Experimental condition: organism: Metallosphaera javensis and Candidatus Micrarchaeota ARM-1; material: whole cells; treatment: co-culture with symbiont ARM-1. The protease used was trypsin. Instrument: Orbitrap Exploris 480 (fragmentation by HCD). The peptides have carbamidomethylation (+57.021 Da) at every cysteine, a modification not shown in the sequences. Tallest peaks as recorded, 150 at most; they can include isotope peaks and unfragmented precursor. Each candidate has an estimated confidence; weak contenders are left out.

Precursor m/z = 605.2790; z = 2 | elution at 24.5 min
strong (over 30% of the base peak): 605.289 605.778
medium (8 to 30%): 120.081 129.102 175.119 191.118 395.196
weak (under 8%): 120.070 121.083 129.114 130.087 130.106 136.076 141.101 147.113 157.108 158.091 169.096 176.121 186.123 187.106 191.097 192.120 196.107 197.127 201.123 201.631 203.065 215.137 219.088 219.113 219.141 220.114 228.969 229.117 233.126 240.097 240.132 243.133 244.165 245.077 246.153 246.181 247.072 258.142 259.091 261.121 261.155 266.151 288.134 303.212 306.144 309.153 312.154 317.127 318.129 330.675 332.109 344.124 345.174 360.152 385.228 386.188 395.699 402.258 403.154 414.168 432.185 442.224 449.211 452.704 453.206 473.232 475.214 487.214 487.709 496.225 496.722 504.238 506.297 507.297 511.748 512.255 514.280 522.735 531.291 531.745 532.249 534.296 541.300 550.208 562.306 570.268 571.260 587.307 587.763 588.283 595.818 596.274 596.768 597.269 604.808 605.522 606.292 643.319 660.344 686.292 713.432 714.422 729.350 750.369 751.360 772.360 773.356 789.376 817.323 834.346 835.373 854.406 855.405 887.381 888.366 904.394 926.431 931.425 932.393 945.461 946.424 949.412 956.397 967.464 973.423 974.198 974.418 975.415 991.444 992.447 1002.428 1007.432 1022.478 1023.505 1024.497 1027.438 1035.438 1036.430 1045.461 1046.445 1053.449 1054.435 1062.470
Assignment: FASDEEEARR (99%)
PTMs: none; Molecular formula: C49H76N16O20; Theoretical neutral mass: 1208.5422 Da; Matched intensity: 31%; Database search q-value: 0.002; Measured neutral mass: 1208.543 Da; Cleavage: one end was not made by the enzyme; Residues the ladder does not order: A8-R9
Identified fragments: 120.081 imm F, 121.083 imm F M+1, 129.114 imm R, 157.108 y1-H2O, 158.091 y1-NH3, 175.119 y1, 176.121 y1 M+1, 191.118 a2, 192.120 a2 M+1, 203.065 int(SD), 219.113 b2, 220.114 b2 M+1, 245.077 int(DE), 259.091 int(EE), 288.134 b3-H2O, 306.144 b3, 330.675 y5(2+), 332.109 int(SDE), 385.228 y3-NH3, 386.188 y6-H2O(2+), 395.196 y6(2+), 395.699 y6(2+) M+1, 402.258 y3, 452.704 y7(2+), 453.206 y7(2+) M+1, 487.709 y8-NH3(2+), 496.225 y8(2+), 496.722 y8(2+) M+1, 522.735 y9-H2O(2+), 531.745 y9(2+), 532.249 y9(2+) M+1, 596.274 precursor-H2O(2+), 596.768 precursor-NH3(2+), 597.269 precursor-NH3(2+) M+1, 643.319 y5-NH3, 660.344 y5, 772.360 y6-NH3, 887.381 y7-NH3, 973.423 y8-H2O, 974.418 y8-NH3, 975.415 y8-NH3 M+1, 991.444 y8, 992.447 y8 M+1, 1035.438 b9, 1045.461 y9-NH3, 1062.470 y9